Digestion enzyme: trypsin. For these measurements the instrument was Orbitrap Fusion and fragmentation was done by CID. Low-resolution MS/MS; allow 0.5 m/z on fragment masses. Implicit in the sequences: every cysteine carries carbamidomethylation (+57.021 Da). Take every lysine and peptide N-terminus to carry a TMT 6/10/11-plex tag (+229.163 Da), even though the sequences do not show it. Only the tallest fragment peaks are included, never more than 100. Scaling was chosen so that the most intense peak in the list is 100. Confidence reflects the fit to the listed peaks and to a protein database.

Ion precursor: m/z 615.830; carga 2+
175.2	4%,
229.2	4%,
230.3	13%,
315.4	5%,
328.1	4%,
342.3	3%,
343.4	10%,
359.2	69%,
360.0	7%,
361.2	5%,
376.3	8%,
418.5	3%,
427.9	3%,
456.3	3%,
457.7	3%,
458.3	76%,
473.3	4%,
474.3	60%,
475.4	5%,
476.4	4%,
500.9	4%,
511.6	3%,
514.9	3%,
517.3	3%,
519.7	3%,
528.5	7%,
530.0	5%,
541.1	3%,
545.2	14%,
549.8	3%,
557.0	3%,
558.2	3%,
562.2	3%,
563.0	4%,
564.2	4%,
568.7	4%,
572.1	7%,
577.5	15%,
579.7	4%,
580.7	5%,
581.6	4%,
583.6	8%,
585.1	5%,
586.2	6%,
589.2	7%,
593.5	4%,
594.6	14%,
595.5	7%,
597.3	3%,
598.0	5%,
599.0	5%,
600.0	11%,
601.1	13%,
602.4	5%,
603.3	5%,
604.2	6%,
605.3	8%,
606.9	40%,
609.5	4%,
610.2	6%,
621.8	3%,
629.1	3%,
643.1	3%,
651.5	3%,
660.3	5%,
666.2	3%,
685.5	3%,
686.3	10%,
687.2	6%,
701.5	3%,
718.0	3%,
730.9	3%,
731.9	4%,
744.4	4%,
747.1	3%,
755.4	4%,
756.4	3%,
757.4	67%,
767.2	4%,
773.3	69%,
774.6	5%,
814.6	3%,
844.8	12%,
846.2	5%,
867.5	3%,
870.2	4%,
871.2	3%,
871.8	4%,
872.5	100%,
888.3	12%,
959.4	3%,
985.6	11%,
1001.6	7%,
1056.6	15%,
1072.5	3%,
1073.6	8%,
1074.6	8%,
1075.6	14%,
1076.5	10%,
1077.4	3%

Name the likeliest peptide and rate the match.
{"LDSPDDIAR": "secure, 99%"}

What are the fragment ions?
y1 = 175.2 | y3 = 359.2 | y4 = 474.3 | y6 = 686.3 | y7 = 773.3 | y8 = 888.3 | b1 = 343.4 | b2 = 458.3 | b3 = 545.2 | b5 = 757.4 | b6 = 872.5 | b7 = 985.6 | b8 = 1056.6 | y3-NH3 = 342.3 | y4-H2O = 456.3 | y7-H2O = 755.4 | a3 = 517.3 | parent-H2O^2 = 606.9 | y4 iso1 = 475.4